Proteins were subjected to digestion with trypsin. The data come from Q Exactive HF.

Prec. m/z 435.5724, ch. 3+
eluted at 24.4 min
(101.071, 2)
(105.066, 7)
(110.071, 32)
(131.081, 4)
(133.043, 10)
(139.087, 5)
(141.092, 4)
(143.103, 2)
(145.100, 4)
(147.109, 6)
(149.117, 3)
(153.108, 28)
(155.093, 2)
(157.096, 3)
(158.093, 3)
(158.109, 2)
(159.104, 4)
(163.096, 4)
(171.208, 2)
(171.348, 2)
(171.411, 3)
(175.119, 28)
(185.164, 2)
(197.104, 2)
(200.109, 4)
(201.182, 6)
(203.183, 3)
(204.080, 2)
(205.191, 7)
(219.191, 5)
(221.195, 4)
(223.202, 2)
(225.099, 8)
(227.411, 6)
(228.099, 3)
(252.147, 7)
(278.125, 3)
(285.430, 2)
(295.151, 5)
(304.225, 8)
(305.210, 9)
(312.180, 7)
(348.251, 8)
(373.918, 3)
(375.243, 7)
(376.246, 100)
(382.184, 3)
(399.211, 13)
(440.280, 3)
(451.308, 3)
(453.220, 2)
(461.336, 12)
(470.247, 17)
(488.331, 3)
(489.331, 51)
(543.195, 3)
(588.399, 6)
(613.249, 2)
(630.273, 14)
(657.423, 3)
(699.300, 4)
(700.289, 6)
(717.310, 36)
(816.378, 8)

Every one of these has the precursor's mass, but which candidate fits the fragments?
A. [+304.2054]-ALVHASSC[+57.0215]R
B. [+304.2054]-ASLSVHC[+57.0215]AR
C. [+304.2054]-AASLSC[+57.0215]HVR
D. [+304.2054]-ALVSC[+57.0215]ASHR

[+304.2054]-ALVSC[+57.0215]ASHR, listed as D. Matches among the b and y ions: 6 for A, 2 for B, 2 for C and 11 for D.

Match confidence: 99%
Peak labels: 376.25 [b1], 489.33 [b2], 717.31 [y6], 110.07 [H immonium], 175.12 [y1], 470.25 [y4], 630.27 [y5], 399.21 [y3], 461.34 [a2], 133.04 [C(cam) immonium], 348.25 [a1], 816.38 [y7], 225.10 [int(SH)], 312.18 [y2], 700.29 [y6-NH3], 588.40 [b3], 295.15 [y2-NH3], 699.30 [y6-H2O], 200.11 [y3^2], 382.18 [y3-NH3], 657.42 [b4-H2O], 158.09 [y1-NH3], 613.25 [y5-NH3], 197.10 [int(SH-CO)], 453.22 [y4-NH3]